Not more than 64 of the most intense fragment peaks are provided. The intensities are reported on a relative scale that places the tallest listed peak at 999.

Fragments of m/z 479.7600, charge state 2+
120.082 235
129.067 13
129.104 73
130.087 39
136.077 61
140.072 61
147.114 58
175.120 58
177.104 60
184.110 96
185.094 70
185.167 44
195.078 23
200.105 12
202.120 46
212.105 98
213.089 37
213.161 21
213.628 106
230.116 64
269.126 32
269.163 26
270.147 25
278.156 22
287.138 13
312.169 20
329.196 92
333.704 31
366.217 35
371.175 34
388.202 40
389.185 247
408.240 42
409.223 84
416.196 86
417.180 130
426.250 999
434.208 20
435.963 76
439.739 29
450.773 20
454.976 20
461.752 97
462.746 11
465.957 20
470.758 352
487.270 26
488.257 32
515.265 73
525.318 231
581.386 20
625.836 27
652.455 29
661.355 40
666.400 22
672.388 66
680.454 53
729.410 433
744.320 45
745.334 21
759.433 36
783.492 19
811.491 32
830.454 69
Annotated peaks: 175.120 y1 +R, 329.196 y3 +PG, 426.250 y4 +P, 213.628 y4++, 525.318 y5 +V, 672.388 y6 +F, 729.410 y7 +G, 830.454 y8 +T, 230.116 b2 +QT, 287.138 b3 +G, 434.208 b4 +F, 312.169 y3-NH3, 408.240 y4-H2O, 409.223 y4-NH3, 212.105 b2-H2O, 213.089 b2-NH3, 269.126 b3-H2O, 416.196 b4-H2O, 417.180 b4-NH3, 515.265 b5-H2O, 202.120 a2, 470.758 p-H2O++, 120.082 imm(F)
Sequence: QTGFVPPGR 90%
Formula: C43H67N13O12
Precursor error: +2.3 ppm
Bonds covered: 7 of 8
Protein's organism: Homo sapiens

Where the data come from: This one is from Homo sapiens. Enzyme used for proteolysis: trypsin. Spectra were acquired by HCD fragmentation.